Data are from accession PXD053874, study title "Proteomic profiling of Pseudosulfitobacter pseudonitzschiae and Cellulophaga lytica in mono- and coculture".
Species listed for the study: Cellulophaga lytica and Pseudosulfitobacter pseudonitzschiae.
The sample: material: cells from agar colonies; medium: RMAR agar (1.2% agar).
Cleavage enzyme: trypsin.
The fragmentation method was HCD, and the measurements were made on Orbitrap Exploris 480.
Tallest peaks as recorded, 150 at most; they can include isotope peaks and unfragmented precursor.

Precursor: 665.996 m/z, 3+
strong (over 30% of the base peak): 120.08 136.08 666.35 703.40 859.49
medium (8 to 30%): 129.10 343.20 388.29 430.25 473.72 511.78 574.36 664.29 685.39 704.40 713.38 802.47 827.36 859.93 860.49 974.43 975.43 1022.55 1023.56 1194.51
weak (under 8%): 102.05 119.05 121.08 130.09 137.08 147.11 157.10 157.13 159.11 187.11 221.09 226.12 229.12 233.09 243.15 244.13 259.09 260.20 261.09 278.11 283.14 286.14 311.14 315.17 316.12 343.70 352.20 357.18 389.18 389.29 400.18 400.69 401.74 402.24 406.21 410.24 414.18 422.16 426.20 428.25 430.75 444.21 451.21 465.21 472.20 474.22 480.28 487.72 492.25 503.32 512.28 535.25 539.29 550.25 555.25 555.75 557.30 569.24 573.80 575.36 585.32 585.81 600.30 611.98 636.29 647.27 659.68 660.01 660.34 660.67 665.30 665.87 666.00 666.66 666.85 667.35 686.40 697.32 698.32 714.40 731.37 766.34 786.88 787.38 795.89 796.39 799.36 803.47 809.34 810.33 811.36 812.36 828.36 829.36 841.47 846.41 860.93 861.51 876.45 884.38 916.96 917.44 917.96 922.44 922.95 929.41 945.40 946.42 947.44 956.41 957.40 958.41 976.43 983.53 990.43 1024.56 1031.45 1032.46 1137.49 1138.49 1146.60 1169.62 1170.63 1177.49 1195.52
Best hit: YNKEEYFYGVEADKLK (prob. 0.99)
Chemical formula: C93H134N20O29
Explained intensity: 73%
Cleavages seen: 15 of 15
Species: Cellulophaga lytica
Observed mass: 1994.966 Da
Ions assigned: 147.11 y1; 260.20 y2; 388.29 y3; 503.32 y4; 574.36 y5; 703.40 y6; 352.20 y6²⁺; 802.47 y7; 401.74 y7²⁺; 859.49 y8; 430.25 y8²⁺; 1022.55 y9; 511.78 y9²⁺; 1169.62 y10; 585.32 y10²⁺; 731.37 y12²⁺; 795.89 y13²⁺; 859.93 y14²⁺; 916.96 y15²⁺; 278.11 b2; 406.21 b3; 535.25 b4; 664.29 b5; 827.36 b6; 414.18 b6²⁺; 974.43 b7; 487.72 b7²⁺; 1137.49 b8; 1194.51 b9; 129.10 y1-H2O; 130.09 y1-NH3; 685.39 y6-H2O; 343.20 y6-H2O²⁺; 786.88 y13-H2O²⁺; 261.09 b2-NH3; 389.18 b3-NH3; 647.27 b5-NH3; 809.34 b6-H2O; 810.33 b6-NH3; 956.41 b7-H2O; 957.40 b7-NH3; 1177.49 b9-NH3; 799.36 a6; 157.10 int GV; 221.09 int YG; 229.12 int VE; 243.15 int NK; 244.13 int DK; 259.09 int EE; 283.14 int YF-CO; 286.14 int GVE; 311.14 int YF; 315.17 int ADK; 316.12 int EAD; 357.18 int GVEA; 428.25 int ADKL; 444.21 int EADK; 550.25 int KEEY; 102.05 immonium E; 120.08 immonium F; 136.08 immonium Y; 121.08 immonium F isotope; 137.08 immonium Y isotope; 343.70 y6-H2O²⁺ isotope; 389.29 y3 isotope; 402.24 y7²⁺ isotope; 430.75 y8²⁺ isotope; 512.28 y9²⁺ isotope; 575.36 y5 isotope; 585.81 y10²⁺ isotope; 665.30 b5 isotope; 686.40 y6-H2O isotope; 704.40 y6 isotope; 787.38 y13-H2O²⁺ isotope; 796.39 y13²⁺ isotope; 803.47 y7 isotope; 828.36 b6 isotope; 829.36 b6 2nd isotope; 860.49 y8 isotope; 958.41 b7-NH3 isotope; 975.43 b7 isotope; 976.43 b7 2nd isotope; 1023.56 y9 isotope; 1024.56 y9 2nd isotope; 1138.49 b8 isotope; 1170.63 y10 isotope; 1195.52 b9 isotope